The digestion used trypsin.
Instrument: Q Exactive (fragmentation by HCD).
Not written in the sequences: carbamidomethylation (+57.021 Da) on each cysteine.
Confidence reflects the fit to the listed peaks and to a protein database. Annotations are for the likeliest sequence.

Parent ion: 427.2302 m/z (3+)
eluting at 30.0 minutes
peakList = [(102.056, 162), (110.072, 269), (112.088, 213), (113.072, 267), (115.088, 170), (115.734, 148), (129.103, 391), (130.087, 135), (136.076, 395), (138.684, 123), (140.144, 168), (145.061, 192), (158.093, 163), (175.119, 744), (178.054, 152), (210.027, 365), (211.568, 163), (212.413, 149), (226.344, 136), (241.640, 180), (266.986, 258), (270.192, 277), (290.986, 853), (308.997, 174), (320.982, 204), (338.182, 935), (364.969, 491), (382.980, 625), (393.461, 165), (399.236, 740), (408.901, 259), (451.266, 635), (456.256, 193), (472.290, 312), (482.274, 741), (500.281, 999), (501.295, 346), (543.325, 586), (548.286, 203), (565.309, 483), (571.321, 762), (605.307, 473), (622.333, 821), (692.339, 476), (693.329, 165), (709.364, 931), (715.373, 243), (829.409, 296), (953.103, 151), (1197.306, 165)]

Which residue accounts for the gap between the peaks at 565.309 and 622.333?
The difference is 57.024, which corresponds to glycine (G), residue mass 57.021.

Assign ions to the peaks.
175.119 = y1, 338.182 = y2, 451.266 = y3, 565.309 = y4, 622.333 = y5, 709.364 = y6, 270.192 = b2, 399.236 = b3, 500.281 = b4, 571.321 = b5, 715.373 = b7, 829.409 = b8, 158.093 = y1-NH3, 548.286 = y4-NH3, 605.307 = y5-NH3, 692.339 = y6-NH3, 482.274 = b4-H2O, 241.640 = b4-H2O++, 472.290 = a4, 543.325 = a5, 145.061 = int(SG), 102.056 = immonium E, 112.088 = immonium R-NH3, 136.076 = immonium Y

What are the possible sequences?
1. RIETASGNLYR: confident

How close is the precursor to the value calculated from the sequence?
The calculated m/z comes out at 427.2300, for an error of +0.6 ppm.

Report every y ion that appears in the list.
y1, y2, y3, y4, y5 and y6.

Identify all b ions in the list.
b2, b3, b4, b5, b7 and b8.

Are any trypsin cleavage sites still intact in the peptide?
1, on the C-terminal side of R1.